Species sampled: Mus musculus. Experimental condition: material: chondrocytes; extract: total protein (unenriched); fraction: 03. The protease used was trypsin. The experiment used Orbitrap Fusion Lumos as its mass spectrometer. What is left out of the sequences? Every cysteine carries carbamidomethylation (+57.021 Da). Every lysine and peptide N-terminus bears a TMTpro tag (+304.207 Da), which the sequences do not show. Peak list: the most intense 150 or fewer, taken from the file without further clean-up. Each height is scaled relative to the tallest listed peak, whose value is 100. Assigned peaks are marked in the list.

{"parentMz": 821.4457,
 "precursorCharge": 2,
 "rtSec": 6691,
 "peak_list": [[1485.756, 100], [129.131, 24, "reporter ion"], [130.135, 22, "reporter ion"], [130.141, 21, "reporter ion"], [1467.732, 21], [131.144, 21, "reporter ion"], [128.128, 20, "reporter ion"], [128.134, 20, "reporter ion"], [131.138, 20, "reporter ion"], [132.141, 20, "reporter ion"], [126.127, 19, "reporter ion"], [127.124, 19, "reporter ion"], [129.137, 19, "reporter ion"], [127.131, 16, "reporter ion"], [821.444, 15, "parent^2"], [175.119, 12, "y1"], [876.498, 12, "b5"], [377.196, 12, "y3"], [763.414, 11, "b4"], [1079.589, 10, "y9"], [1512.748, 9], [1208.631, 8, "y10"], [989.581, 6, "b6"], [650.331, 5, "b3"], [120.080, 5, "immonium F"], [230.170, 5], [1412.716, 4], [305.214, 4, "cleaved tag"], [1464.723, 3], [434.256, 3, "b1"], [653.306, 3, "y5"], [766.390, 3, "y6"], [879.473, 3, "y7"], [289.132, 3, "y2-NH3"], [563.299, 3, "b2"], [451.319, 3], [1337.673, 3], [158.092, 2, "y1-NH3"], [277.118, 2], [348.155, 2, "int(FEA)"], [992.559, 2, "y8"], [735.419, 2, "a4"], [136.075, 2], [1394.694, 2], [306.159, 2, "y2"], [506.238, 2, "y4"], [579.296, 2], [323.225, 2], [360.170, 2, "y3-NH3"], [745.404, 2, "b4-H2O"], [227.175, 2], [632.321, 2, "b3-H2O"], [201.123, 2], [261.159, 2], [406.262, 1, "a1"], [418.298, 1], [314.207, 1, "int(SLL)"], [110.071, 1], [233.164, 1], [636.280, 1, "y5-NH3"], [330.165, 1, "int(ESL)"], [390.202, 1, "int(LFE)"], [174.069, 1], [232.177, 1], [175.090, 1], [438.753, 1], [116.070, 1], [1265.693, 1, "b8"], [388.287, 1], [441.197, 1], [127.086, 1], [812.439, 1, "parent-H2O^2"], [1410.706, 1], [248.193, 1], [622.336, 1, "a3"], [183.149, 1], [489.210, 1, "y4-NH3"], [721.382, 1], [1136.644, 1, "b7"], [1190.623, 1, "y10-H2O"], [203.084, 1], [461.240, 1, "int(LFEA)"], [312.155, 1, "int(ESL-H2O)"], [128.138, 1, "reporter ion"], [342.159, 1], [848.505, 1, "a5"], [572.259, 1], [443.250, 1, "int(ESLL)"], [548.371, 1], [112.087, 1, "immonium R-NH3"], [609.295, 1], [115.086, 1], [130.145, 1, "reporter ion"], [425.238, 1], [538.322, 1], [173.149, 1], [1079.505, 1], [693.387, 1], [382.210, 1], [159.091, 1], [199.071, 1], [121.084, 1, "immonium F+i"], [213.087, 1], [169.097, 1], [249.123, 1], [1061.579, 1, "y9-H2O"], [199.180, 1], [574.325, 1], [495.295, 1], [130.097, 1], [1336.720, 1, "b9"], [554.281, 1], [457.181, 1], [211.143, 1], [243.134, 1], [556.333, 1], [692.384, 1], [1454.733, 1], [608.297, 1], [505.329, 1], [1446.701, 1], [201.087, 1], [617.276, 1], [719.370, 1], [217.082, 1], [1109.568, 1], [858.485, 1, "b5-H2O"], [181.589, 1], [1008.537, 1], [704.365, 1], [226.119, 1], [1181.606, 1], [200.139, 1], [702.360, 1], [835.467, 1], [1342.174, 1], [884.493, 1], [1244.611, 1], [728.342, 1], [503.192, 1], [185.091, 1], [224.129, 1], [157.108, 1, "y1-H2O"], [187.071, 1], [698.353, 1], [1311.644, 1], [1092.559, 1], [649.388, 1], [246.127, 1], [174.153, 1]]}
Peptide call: EESLLLFEAMR
Certainty: 0.99
Modified residues: only the fixed ones
Formula: C67[13C]7H121N15[15N]2O22S
Theoretical neutral mass: 1640.8768 Da
Share of listed intensity explained: 66%
Bond coverage: 10 of 10
Source protein: Glutamine--tRNA ligase (Qars1, Q8BML9)
Protein positions: 381-391
Organism: Mus musculus
Observed mass: 1640.877 Da
Residues the ladder does not order: none